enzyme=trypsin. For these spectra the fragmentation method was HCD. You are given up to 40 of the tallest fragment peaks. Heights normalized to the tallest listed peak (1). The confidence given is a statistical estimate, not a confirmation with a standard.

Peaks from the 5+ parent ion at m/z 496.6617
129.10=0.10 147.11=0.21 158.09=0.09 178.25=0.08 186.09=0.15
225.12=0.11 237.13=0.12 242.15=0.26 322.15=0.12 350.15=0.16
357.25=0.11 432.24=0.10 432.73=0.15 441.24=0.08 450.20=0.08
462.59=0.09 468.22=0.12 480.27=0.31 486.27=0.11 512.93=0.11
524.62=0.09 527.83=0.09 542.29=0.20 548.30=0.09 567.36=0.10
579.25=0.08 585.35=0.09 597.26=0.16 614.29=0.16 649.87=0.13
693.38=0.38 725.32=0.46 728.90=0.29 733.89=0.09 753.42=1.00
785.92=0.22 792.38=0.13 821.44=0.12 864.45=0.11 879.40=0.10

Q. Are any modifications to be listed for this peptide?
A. Negative.

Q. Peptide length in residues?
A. The peptide has 23 residues.

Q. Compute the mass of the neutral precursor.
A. Subtract 1.00728 from the m/z and multiply the result by 5: 2478.272 Da.

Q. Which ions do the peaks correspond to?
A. 147.11 y1 | 357.25 y3 | 527.83 y9++ | 585.35 y10++ | 649.87 y11++ | 693.38 y12++ | 462.59 y12+++ | 728.90 y13++ | 486.27 y13+++ | 785.92 y14++ | 821.44 y15++ | 237.13 b2 | 468.22 b5 | 597.26 b6 | 725.32 b7 | 129.10 y1-H2O | 450.20 b5-H2O | 579.25 b6-H2O | 158.09 internal-AN-CO | 186.09 internal-AN | 242.15 internal-QL

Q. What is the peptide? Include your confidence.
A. VHSGSEQLANASEDTKDKPKPLK
Reliability: confident

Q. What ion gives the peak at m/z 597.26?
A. The ion at m/z 597.26 is b6, corresponding to the first 6 residues (VHSGSE), charge 1+.

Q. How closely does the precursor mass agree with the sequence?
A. +0.3 ppm, based on a calculated m/z of 496.6616.

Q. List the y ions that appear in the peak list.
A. y1, y3, y9, y10, y11, y12, y13, y14 and y15.

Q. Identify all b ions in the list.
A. b2, b5, b6 and b7.